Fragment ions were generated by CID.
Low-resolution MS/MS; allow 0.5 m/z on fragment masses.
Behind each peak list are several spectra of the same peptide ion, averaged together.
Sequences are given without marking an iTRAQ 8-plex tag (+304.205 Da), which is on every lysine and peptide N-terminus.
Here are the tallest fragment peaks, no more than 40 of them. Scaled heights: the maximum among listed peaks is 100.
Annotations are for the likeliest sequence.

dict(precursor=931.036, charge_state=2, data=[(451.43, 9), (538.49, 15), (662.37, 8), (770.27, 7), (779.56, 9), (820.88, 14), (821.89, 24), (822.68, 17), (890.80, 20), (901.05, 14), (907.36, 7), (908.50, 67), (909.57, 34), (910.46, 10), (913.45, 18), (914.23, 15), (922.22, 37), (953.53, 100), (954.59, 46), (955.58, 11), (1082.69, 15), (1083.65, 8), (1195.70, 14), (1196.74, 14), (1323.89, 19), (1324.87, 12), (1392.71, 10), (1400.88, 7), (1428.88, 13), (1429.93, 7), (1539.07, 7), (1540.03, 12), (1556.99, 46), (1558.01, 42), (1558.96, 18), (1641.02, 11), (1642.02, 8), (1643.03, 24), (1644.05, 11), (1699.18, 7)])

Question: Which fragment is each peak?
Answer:
- y1 +K, 451.43
- y2 +S, 538.49
- y4 +IQ, 779.56
- y5 +E, 908.50
- y9, 1400.88
- b5, 953.53
- b6 +E, 1082.69
- b7 +I, 1195.70
- b8 +Q, 1323.89
- b8^2, 662.37
- b9-H2O, 1392.71
- precursor-H2O^2, 922.22
- y5 iso1, 909.57
- b5 iso1, 954.59
- b6 iso1, 1083.65
- b8 iso1, 1324.87

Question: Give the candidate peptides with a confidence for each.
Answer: RLTYDEIQSK
Match confidence: 99%

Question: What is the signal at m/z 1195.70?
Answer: The identity of the m/z 1195.70 peak is b7: the first 7 residues (RLTYDEI), charge 1+.